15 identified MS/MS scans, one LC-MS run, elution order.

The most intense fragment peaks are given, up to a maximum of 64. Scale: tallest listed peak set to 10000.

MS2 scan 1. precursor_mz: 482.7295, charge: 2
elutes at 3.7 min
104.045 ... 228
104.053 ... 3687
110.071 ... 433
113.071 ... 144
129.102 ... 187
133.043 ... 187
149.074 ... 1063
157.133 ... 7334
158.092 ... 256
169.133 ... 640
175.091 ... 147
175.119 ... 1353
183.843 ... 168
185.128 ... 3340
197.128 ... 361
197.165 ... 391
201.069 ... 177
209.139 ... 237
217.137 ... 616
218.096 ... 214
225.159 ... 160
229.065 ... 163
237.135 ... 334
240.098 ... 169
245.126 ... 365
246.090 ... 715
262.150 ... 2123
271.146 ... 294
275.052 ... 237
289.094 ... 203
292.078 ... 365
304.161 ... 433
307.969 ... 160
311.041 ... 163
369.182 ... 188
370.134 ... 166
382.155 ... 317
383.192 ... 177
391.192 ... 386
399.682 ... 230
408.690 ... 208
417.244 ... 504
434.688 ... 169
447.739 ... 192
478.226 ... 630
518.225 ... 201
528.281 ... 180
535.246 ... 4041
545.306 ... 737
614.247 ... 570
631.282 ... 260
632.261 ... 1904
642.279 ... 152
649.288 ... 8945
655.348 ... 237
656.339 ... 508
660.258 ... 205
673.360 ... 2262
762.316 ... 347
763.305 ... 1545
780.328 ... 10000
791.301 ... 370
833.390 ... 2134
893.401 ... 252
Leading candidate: ALMNGSESR, probability 0.99
Mods: none
Precursor mass error: +0.1 ppm
Residues whose order the peaks leave open: A1-L2
Annotation: 104.053 = Imm-M, 157.133 = a2, 158.092 = y1-NH3, 175.119 = y1, 185.128 = b2, 218.096 = internal MN-CO, 245.126 = y2-NH3, 246.090 = internal MN, 262.150 = y2, 382.155 = y7-NH3++, 391.192 = y3, 478.226 = y4, 518.225 = y5-NH3, 535.246 = y5, 631.282 = y6-H2O, 632.261 = y6-NH3, 649.288 = y6, 762.316 = y7-H2O, 763.305 = y7-NH3, 780.328 = y7

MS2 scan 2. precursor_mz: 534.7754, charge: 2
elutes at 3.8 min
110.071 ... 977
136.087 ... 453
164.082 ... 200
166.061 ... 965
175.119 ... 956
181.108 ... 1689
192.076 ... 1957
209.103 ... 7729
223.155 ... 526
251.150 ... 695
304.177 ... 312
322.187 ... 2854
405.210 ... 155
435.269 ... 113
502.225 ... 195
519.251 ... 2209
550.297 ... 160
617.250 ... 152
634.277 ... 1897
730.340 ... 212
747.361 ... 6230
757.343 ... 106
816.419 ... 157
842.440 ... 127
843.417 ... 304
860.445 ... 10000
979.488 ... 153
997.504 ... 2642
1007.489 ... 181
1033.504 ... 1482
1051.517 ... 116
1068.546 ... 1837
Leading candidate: AHLLDNTER, probability 0.99
Mods: none
Precursor mass error: +0.3 ppm
Residues whose order the peaks leave open: T7-E8
Annotation: 110.071 = Imm-H, 175.119 = y1, 181.108 = a2, 209.103 = b2, 223.155 = internal HL-CO, 251.150 = internal HL, 304.177 = b3-H2O, 322.187 = b3, 405.210 = y3, 435.269 = b4, 502.225 = y4-NH3, 519.251 = y4, 550.297 = b5, 617.250 = y5-NH3, 634.277 = y5, 730.340 = y6-NH3, 747.361 = y6, 842.440 = y7-H2O, 843.417 = y7-NH3, 860.445 = y7, 979.488 = y8-H2O, 997.504 = y8, 1068.546 = parent

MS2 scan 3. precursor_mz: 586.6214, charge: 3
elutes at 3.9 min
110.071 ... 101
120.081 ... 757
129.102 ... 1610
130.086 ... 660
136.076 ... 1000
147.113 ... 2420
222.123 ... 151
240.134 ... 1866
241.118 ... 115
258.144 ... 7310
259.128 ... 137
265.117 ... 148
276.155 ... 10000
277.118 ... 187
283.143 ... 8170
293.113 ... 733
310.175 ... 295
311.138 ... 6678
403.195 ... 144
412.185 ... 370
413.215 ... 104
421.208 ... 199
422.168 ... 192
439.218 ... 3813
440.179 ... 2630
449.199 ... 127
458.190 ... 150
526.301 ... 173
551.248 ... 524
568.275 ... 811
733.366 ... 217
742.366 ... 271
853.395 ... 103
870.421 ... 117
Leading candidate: KVLDANSC(+57.02)QSELHEK, probability 0.90
Mods: carbamidomethylation on C8
Precursor mass error: +0.6 ppm
Residues whose order the peaks leave open: K1-C8, S10-E11
Annotation: 110.071 = Imm-H, 129.102 = y1-H2O, 130.086 = y1-NH3, 147.113 = y1, 258.144 = y2-H2O, 259.128 = y2-NH3, 276.155 = y2, 413.215 = y3, 526.301 = y4, 742.366 = y6, 853.395 = y7-NH3, 870.421 = y7

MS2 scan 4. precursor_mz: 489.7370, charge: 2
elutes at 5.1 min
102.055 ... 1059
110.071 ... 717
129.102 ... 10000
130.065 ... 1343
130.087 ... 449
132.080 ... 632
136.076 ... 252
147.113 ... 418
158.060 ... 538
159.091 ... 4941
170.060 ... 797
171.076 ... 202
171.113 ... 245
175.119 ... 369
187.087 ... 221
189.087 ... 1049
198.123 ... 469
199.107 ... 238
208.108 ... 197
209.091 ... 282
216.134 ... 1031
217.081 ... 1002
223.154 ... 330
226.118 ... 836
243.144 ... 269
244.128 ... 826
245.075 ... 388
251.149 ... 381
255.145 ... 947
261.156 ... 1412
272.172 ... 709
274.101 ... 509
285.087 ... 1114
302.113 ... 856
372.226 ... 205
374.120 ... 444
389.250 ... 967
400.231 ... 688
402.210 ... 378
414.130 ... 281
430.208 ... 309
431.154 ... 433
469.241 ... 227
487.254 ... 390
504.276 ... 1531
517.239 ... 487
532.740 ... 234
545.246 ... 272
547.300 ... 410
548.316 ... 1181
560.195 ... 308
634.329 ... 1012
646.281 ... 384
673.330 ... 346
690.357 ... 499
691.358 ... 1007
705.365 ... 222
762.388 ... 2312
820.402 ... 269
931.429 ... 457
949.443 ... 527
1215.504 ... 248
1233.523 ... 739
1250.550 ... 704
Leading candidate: SEGASFGAPR, probability 0.99
Mods: none
Precursor mass error: +2.8 ppm
Residues whose order the peaks leave open: S1-E2, G7-A8
Annotation: 102.055 = Imm-E, 175.119 = y1, 189.087 = a2, 217.081 = b2, 255.145 = y2-NH3, 272.172 = y2, 274.101 = b3, 400.231 = y4, 547.300 = y5, 634.329 = y6, 705.365 = y7, 762.388 = y8
Likely interfering peptide: SKWDEEWDKNK, charge 3, m/z 488.90; its peaks: 147.113 = y1, 216.134 = b2, 261.156 = y2, 389.250 = y3, 402.210 = b3, 504.276 = y4, 517.239 = b4, 646.281 = b5, 690.357 = y5

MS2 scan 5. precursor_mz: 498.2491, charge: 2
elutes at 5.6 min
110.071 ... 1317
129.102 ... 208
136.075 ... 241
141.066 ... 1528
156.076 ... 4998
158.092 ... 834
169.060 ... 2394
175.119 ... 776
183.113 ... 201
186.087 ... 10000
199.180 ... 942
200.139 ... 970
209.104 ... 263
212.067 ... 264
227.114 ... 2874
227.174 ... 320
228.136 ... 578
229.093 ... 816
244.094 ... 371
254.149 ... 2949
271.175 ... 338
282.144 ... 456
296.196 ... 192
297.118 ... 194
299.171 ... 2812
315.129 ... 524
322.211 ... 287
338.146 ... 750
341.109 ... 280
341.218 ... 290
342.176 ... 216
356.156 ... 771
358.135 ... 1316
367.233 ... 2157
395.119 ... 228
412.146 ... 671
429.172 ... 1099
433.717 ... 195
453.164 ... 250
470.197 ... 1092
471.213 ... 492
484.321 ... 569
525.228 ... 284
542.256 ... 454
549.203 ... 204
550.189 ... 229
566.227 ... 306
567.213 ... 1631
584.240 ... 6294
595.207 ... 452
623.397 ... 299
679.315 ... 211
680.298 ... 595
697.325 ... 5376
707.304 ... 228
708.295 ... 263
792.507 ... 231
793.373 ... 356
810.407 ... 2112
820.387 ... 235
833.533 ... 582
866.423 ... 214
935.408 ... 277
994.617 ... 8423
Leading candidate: QGLSSQYGR, probability 0.85
Mods: none
Precursor mass error: +0.4 ppm
Residues whose order the peaks leave open: Q1-G2, S4-G8
Annotation: 136.075 = Imm-Y, 158.092 = a2, 169.060 = b2-NH3, 175.119 = y1, 186.087 = b2, 271.175 = a3, 282.144 = b3-NH3, 299.171 = b3, 679.315 = y6-H2O, 680.298 = y6-NH3, 697.325 = y6, 810.407 = y7

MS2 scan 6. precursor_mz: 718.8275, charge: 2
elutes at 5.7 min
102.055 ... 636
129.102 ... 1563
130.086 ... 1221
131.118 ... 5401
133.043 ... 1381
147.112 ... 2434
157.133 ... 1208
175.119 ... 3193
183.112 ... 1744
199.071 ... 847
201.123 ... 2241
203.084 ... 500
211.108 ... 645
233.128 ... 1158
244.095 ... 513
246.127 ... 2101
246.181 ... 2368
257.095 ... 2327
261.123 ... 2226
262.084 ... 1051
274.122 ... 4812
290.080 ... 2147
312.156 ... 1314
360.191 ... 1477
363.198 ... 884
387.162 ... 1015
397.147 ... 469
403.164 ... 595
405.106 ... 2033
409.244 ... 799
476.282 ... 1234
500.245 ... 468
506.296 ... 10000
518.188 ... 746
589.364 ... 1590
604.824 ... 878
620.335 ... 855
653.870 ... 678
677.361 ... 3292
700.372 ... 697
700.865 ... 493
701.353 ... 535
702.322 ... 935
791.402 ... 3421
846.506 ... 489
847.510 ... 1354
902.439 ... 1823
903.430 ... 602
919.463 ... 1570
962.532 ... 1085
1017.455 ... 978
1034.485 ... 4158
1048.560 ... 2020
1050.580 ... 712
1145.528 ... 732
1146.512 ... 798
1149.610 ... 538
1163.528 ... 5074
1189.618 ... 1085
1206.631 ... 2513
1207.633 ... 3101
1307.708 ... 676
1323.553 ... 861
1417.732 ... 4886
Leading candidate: LC(+57.02)EDQNGNPYVK, probability 0.99
Mods: carbamidomethylation on C2
Precursor mass error: +0.2 ppm
Residues whose order the peaks leave open: none
Annotation: 102.055 = Imm-E, 129.102 = y1-H2O, 130.086 = y1-NH3, 133.043 = Imm-C(cam), 147.112 = y1, 233.128 = internal PY-CO, 246.127 = a2, 246.181 = y2, 261.123 = internal PY, 262.084 = internal C(+57.02)E-CO, 274.122 = b2, 290.080 = internal C(+57.02)E, 360.191 = internal PYV, 403.164 = b3, 405.106 = internal C(+57.02)ED, 409.244 = y3, 506.296 = y4, 518.188 = b4, 620.335 = y5, 677.361 = y6, 791.402 = y7, 902.439 = y8-NH3, 919.463 = y8, 1017.455 = y9-NH3, 1034.485 = y9, 1145.528 = y10-H2O, 1146.512 = y10-NH3, 1163.528 = y10, 1323.553 = y11

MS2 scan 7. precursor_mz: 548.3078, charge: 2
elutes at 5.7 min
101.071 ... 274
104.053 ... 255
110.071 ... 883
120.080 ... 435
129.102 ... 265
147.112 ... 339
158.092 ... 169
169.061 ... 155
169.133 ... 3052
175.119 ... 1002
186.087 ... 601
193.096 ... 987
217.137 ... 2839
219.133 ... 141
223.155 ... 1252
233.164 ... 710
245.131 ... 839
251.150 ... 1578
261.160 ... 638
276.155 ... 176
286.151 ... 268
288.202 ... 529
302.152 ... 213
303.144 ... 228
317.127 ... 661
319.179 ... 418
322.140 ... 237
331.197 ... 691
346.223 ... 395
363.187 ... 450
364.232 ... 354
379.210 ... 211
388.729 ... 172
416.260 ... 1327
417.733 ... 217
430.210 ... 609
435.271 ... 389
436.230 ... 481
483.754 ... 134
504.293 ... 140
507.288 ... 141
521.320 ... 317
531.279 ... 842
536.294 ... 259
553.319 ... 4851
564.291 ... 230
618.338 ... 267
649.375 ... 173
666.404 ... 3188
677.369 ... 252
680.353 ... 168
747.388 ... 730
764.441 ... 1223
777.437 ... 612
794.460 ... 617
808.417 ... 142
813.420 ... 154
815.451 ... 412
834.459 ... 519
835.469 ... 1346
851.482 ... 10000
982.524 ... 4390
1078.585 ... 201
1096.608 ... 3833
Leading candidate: LMGQIHQLR, probability 0.99
Mods: none
Precursor mass error: -0.8 ppm
Residues whose order the peaks leave open: none
Annotation: 101.071 = Imm-Q, 104.053 = Imm-M, 110.071 = Imm-H, 158.092 = y1-NH3, 175.119 = y1, 186.087 = internal GQ, 217.137 = a2, 223.155 = internal IH-CO, 245.131 = b2, 251.150 = internal IH, 288.202 = y2, 302.152 = b3, 317.127 = internal MGQ, 379.210 = internal QIH, 416.260 = y3, 417.733 = y7-NH3++, 430.210 = b4, 436.230 = internal GQIH, 536.294 = y4-NH3, 553.319 = y4, 649.375 = y5-NH3, 666.404 = y5, 680.353 = b6, 777.437 = y6-NH3, 794.460 = y6, 808.417 = b7, 834.459 = y7-NH3, 851.482 = y7, 982.524 = y8

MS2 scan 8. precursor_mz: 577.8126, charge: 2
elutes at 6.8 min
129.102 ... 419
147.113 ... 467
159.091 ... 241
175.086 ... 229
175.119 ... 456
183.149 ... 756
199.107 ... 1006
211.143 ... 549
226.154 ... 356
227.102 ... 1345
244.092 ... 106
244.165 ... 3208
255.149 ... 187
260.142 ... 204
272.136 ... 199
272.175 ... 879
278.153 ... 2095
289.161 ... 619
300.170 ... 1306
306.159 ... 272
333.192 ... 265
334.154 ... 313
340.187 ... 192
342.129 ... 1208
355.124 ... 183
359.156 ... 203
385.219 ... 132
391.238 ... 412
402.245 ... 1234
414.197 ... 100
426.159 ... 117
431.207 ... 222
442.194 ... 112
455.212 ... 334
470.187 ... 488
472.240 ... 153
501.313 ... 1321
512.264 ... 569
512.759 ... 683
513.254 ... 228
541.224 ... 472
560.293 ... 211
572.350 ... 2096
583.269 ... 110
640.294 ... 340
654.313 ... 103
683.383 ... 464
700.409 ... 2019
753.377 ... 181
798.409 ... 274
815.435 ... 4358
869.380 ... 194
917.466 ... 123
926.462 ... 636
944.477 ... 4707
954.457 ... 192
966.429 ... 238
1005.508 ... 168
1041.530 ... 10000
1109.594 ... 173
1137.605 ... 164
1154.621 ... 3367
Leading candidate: LPEDQAVINR, probability 0.99
Mods: none
Precursor mass error: +1.3 ppm
Residues whose order the peaks leave open: none
Annotation: 175.119 = y1, 183.149 = a2, 199.107 = internal PE-CO, 211.143 = b2, 227.102 = internal PE, 244.092 = internal DQ, 272.136 = y2-NH3, 289.161 = y2, 340.187 = b3, 342.129 = internal PED, 385.219 = y3-NH3, 402.245 = y3, 414.197 = internal DQAV, 455.212 = b4, 470.187 = internal PEDQ, 501.313 = y4, 512.264 = y9-H2O++, 512.759 = y9-NH3++, 541.224 = internal PEDQA, 572.350 = y5, 583.269 = b5, 640.294 = internal PEDQAV, 654.313 = b6, 683.383 = y6-NH3, 700.409 = y6, 753.377 = b7, 798.409 = y7-NH3, 815.435 = y7, 926.462 = y8-H2O, 944.477 = y8, 1041.530 = y9, 1154.621 = parent

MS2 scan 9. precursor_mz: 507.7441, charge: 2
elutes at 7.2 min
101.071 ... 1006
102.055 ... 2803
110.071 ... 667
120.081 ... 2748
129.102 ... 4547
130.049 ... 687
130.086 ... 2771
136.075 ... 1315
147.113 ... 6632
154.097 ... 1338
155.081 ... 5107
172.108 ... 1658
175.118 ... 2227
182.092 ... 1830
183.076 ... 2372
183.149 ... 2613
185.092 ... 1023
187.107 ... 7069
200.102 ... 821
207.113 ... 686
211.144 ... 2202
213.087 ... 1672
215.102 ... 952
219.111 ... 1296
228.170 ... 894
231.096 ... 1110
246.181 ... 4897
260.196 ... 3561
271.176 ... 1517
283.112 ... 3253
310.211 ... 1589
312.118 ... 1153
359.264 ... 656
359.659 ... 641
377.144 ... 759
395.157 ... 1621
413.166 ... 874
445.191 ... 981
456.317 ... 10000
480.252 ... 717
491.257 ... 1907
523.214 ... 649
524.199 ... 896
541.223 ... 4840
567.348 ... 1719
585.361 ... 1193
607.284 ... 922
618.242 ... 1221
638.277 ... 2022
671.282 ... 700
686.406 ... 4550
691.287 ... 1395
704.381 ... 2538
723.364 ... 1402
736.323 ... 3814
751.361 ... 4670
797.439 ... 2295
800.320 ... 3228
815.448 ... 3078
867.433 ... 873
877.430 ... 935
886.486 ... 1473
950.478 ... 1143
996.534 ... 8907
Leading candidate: M(+15.99)YSEIDIK, probability 0.90
Mods: oxidation on M1
Precursor mass error: -0.3 ppm
Residues whose order the peaks leave open: S3-D6
Annotation: 102.055 = Imm-E, 129.102 = y1-H2O, 130.086 = y1-NH3, 136.075 = Imm-Y, 147.113 = y1, 260.196 = y2, 283.112 = a2, 704.381 = y6, 867.433 = y7

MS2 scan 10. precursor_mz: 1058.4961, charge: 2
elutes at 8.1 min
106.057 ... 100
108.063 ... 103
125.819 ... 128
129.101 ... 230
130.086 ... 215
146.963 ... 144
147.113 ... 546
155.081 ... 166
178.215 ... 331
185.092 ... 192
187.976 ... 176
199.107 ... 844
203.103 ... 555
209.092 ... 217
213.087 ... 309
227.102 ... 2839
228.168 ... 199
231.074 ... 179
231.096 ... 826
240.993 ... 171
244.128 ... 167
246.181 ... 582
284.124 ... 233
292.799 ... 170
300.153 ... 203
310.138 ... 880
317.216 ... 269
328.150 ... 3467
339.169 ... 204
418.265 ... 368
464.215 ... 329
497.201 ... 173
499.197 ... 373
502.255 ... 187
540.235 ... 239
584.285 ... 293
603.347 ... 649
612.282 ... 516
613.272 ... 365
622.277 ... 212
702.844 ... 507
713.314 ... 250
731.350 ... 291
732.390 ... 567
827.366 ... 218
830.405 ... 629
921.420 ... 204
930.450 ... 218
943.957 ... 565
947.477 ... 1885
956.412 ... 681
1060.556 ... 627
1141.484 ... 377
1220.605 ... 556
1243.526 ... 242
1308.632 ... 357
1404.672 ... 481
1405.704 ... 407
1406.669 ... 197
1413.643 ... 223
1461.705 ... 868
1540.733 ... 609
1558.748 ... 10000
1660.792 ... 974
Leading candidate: TEPETPGPSC(+57.02)LSQEGQTAVK, probability 0.99
Mods: carbamidomethylation on C10
Precursor mass error: -0.6 ppm
Residues whose order the peaks leave open: T1-E2, P8-S9, S12-Q13, G15-Q16
Annotation: 129.101 = y1-H2O, 130.086 = y1-NH3, 147.113 = y1, 155.081 = internal PG, 185.092 = internal PS, 199.107 = internal TP, 203.103 = a2, 209.092 = internal EP-H2O, 213.087 = b2-H2O, 227.102 = internal EP, 228.168 = y2-H2O, 231.096 = b2, 246.181 = y2, 300.153 = a3, 310.138 = b3-H2O, 317.216 = y3, 328.150 = b3, 418.265 = y4, 499.197 = internal PGPSC(+57.02), 540.235 = b5-H2O, 603.347 = y6, 612.282 = internal PGPSC(+57.02)L, 702.844 = y13++, 731.350 = y14++, 732.390 = y7, 830.405 = y16++, 930.450 = y9-NH3, 947.477 = y9, 1060.556 = y10, 1220.605 = y11, 1404.672 = y13, 1461.705 = y14, 1540.733 = y15-H2O, 1558.748 = y15

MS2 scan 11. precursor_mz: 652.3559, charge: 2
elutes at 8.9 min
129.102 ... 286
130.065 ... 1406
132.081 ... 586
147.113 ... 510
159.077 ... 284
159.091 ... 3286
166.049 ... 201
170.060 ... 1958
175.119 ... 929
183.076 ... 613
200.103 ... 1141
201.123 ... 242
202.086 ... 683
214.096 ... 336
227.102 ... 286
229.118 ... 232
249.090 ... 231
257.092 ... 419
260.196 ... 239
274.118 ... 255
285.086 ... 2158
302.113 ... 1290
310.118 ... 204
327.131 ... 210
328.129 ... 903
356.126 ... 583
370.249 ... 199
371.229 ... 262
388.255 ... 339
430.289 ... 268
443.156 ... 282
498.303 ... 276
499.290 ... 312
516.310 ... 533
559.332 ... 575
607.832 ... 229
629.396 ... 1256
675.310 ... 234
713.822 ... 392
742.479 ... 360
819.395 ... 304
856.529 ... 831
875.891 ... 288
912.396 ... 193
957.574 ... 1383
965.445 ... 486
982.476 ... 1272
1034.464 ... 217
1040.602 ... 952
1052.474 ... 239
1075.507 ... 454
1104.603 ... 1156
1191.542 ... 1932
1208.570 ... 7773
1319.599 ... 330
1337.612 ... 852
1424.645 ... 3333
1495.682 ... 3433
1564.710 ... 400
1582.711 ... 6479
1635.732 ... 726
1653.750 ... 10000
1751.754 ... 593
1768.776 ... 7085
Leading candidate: AQM(+15.99)TNILQQIK, probability 0.90
Mods: oxidation on M3
Precursor mass error: +0.5 ppm
Residues whose order the peaks leave open: A1-Q2
Annotation: 129.102 = y1-H2O, 147.113 = y1, 183.076 = b2-NH3, 200.103 = b2, 260.196 = y2, 371.229 = y3-NH3, 388.255 = y3, 498.303 = y4-H2O, 499.290 = y4-NH3, 516.310 = y4, 607.832 = y10-H2O++, 629.396 = y5, 675.310 = b6, 742.479 = y6, 856.529 = y7, 957.574 = y8, 1040.602 = y9-CH4SO, 1104.603 = y9

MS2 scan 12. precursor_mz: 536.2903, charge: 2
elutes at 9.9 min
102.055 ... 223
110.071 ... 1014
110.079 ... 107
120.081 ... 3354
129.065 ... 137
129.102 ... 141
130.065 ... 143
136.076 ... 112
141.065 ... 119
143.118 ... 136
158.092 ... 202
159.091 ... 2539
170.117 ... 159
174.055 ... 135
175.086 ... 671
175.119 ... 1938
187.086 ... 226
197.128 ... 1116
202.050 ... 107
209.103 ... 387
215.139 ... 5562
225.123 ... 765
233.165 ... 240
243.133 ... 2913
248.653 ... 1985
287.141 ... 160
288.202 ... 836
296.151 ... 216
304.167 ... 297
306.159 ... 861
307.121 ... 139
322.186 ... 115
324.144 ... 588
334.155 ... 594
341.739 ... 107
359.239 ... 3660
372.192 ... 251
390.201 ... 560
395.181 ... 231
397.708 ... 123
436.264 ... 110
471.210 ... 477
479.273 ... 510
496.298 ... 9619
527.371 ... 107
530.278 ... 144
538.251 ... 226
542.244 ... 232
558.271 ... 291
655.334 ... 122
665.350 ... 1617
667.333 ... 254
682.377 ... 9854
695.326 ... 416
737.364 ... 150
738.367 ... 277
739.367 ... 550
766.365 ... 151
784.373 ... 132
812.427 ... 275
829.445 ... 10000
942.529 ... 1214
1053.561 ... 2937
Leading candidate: ELFWHALR, probability 0.99
Mods: none
Precursor mass error: -0.1 ppm
Residues whose order the peaks leave open: none
Annotation: 102.055 = a1, 110.071 = Imm-H, 120.081 = Imm-F, 158.092 = y1-NH3, 159.091 = Imm-W, 175.119 = y1, 209.103 = internal HA, 215.139 = a2, 225.123 = b2-H2O, 243.133 = b2, 248.653 = y4++, 288.202 = y2, 296.151 = internal WH-CO, 306.159 = internal FW-CO, 322.186 = internal HAL, 324.144 = internal WH, 334.155 = internal FW, 359.239 = y3, 372.192 = b3-H2O, 390.201 = b3, 395.181 = internal WHA, 471.210 = internal FWH, 479.273 = y4-NH3, 496.298 = y4, 558.271 = b4-H2O, 665.350 = y5-NH3, 682.377 = y5, 695.326 = b5-H2O, 766.365 = b6-H2O, 784.373 = b6, 829.445 = y6, 942.529 = y7

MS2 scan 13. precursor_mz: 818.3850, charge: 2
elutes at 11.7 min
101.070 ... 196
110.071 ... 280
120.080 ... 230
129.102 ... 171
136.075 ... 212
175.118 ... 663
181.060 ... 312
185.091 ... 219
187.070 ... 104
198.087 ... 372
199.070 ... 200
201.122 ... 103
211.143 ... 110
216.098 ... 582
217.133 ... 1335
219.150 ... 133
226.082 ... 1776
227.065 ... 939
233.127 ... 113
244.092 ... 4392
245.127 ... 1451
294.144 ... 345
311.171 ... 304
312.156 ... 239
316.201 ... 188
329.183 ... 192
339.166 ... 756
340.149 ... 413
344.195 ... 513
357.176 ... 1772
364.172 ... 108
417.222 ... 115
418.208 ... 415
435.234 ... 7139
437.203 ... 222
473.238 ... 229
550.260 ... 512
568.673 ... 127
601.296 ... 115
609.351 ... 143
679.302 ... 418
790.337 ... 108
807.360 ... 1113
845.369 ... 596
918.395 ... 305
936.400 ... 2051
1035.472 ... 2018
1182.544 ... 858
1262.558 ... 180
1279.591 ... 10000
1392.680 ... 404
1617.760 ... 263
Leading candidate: QDIPFVEQEDPYR, probability 0.99
Mods: none
Precursor mass error: -1.3 ppm
Residues whose order the peaks leave open: Q1-D2, P11-Y12
Annotation: 101.070 = a1, 120.080 = Imm-F, 136.075 = Imm-Y, 175.118 = y1, 211.143 = internal IP, 216.098 = a2, 217.133 = internal PF-CO, 226.082 = b2-H2O, 227.065 = b2-NH3, 244.092 = b2, 245.127 = internal PF, 329.183 = a3, 339.166 = b3-H2O, 340.149 = b3-NH3, 344.195 = internal PFV, 357.176 = b3, 417.222 = y3-H2O, 418.208 = y3-NH3, 435.234 = y3, 437.203 = b4-NH3, 473.238 = internal DIPF, 550.260 = y4, 601.296 = b5, 679.302 = y5, 790.337 = y6-NH3, 807.360 = y6, 918.395 = y7-H2O, 936.400 = y7, 1035.472 = y8, 1182.544 = y9, 1262.558 = y10-NH3, 1279.591 = y10, 1392.680 = y11

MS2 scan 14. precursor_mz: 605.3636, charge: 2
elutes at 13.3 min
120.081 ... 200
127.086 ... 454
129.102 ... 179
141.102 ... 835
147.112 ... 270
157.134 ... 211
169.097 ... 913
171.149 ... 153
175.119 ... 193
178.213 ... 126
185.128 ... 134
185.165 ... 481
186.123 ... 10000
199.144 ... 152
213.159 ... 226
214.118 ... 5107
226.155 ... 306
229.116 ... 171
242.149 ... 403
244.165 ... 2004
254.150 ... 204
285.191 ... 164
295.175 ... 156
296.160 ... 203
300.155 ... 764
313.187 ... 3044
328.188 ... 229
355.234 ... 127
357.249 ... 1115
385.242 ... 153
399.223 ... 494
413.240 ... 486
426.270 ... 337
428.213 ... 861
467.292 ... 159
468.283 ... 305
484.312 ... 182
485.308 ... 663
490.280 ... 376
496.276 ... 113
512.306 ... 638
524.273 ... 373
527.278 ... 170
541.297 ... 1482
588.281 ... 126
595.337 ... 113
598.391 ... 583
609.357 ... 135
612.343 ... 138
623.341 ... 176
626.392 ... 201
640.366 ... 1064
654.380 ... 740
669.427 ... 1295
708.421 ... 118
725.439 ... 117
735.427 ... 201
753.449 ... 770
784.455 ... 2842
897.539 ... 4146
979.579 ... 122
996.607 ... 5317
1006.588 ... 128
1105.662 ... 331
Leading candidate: NVVLDALQLPK, probability 0.99
Mods: none
Precursor mass error: -0.2 ppm
Residues whose order the peaks leave open: N1-V2
Annotation: 129.102 = y1-H2O, 147.112 = y1, 157.134 = internal AL-CO, 171.149 = internal VV-CO, 185.128 = internal AL, 185.165 = internal VL-CO, 186.123 = a2, 199.144 = internal VV, 213.159 = internal VL, 214.118 = b2, 226.155 = y2-H2O, 229.116 = internal LD, 242.149 = internal LQ, 244.165 = y2, 285.191 = a3, 295.175 = b3-H2O, 296.160 = b3-NH3, 300.155 = internal LDA, 313.187 = b3, 328.188 = internal VLD, 355.234 = internal LQL, 357.249 = y3, 399.223 = internal VLDA, 413.240 = internal LDAL, 426.270 = b4, 428.213 = internal DALQ, 468.283 = y4-NH3, 485.308 = y4, 524.273 = b5-NH3, 541.297 = b5, 598.391 = y5, 669.427 = y6, 784.455 = y7, 897.539 = y8, 979.579 = y9-NH3, 996.607 = y9

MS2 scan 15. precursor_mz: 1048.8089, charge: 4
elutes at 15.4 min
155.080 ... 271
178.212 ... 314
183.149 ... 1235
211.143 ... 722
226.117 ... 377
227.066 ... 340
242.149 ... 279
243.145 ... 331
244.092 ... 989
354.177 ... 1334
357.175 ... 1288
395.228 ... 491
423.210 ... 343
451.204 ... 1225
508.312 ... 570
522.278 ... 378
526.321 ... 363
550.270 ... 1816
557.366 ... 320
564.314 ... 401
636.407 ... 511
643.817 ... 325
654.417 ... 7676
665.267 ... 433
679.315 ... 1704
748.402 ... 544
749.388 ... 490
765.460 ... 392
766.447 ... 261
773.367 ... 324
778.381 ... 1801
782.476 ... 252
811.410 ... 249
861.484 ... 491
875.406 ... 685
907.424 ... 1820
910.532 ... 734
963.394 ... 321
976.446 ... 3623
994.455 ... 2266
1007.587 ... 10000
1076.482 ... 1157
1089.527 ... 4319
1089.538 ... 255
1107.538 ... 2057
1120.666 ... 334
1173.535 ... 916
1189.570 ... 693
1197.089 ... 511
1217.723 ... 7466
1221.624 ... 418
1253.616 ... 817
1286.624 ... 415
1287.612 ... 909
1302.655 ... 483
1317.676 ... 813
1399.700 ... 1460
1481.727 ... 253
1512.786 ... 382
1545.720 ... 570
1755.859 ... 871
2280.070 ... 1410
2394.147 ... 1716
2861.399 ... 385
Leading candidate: NAQHVEVESIPLPDM(+15.99)PHAPSNILIQDIPLPGAQPPSILK, probability 0.90
Mods: oxidation on M15
Precursor mass error: +0.6 ppm
Residues whose order the peaks leave open: N1-H4, P11-L12, P13-N21, I24-I27, G31-A32, P35-K39
Annotation: 155.080 = internal PG, 183.149 = internal IP-CO, 211.143 = internal IP, 226.117 = internal QP, 242.149 = internal IQ, 244.092 = internal QD, 354.177 = internal PGAQ, 357.175 = internal IQD, 395.228 = internal PPSI, 423.210 = a4, 451.204 = b4, 508.312 = internal PPSIL, 522.278 = a5, 550.270 = b5, 557.366 = y5, 564.314 = internal PLPGAQ, 636.407 = y6-H2O, 654.417 = y6, 665.267 = internal PDM(+15.99)PHA, 679.315 = b6, 778.381 = b7, 782.476 = y7, 907.424 = b8, 910.532 = y9, 976.446 = b9-H2O, 994.455 = b9, 1007.587 = y10, 1089.527 = b10-H2O, 1107.538 = b10, 1120.666 = y11, 1197.089 = b22++, 1217.723 = y12, 1253.616 = b23++, 1317.676 = b12, 2280.070 = b21

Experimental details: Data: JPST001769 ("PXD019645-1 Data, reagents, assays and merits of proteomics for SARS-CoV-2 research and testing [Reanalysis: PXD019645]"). Protein digestion was performed with trypsin. Spectrometer: Orbitrap Fusion Lumos.